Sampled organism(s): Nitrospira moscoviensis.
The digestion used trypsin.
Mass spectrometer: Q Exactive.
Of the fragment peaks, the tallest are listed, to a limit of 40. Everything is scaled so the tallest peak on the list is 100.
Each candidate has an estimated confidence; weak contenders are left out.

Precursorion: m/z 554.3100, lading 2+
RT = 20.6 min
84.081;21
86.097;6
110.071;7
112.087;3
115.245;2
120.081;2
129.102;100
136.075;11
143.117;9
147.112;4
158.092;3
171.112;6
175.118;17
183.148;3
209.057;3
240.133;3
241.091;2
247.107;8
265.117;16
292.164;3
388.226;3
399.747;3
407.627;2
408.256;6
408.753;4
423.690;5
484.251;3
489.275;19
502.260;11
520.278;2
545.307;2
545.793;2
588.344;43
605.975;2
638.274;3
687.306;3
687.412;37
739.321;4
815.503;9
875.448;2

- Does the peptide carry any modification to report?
  No reportable modification.

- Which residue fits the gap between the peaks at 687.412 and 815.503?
  Measured gap 128.091 versus residue mass 128.095: a match to lysine (K).

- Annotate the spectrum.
  y1 (175.118), y3 (388.226), y4 (489.275), y5 (588.344), y6 (687.412), y7 (815.503), y7 2+ (408.256), b4 (520.278), y1-NH3 (158.092), y7-NH3 2+ (399.747), b4-H2O (502.260), a2 (265.117), prec-H2O 2+ (545.307), prec-NH3 2+ (545.793), int. YK (292.164), K-NH3 immonium (84.081), R-NH3 immonium (112.087), Y immonium (136.075)

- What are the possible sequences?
  EYKVVTNVR (confidence 0.99)

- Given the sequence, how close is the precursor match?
  The expected m/z is 554.3115, making the error -2.7 ppm.

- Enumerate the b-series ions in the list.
  b4.

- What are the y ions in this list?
  y1, y3, y4, y5, y6 and y7.

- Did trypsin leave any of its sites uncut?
  After K3; 1 in total.